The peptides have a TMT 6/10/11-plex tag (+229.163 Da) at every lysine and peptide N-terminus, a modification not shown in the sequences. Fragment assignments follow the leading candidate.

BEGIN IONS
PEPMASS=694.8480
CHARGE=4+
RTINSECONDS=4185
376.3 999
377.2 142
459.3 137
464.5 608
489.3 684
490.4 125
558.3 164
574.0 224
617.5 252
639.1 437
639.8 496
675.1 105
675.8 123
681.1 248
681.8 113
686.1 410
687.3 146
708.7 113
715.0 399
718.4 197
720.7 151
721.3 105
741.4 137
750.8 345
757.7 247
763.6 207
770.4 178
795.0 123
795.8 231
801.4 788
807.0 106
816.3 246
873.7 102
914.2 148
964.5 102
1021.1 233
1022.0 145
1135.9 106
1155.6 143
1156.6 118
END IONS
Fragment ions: y1 (376.3), y1+i (377.2), y2 (489.3), y2+i (490.4), b3 (558.3), y3 (617.5), y4 (718.4), y11^2 (750.8), b11^2 (770.4), y12-H2O^2 (807.0), b5 (816.3), b15-H2O^2 (964.5), b16-H2O^2 (1021.1)
Best match: SQIEETDNMDFSSMTLTQIK, probability 0.90
Modified residues: only the fixed ones
Theoretical neutral mass: 2775.3712 Da
Error: -3.0 ppm
Intensity explained: 37%
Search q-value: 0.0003
Protein: Huntingtin-interacting protein 1 (HIP1, O00291)
Protein positions: 958-977
Order taken from the database: S1-I3, T6-M9, D10-F11, S12-L16

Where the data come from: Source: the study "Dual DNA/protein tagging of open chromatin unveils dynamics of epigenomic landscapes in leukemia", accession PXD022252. Sample source (organism): Homo sapiens. Protease: trypsin. Mass spectrometer LTQ Orbitrap, fragmentation CID. Fragment masses are of low resolution, good to about 0.5 m/z.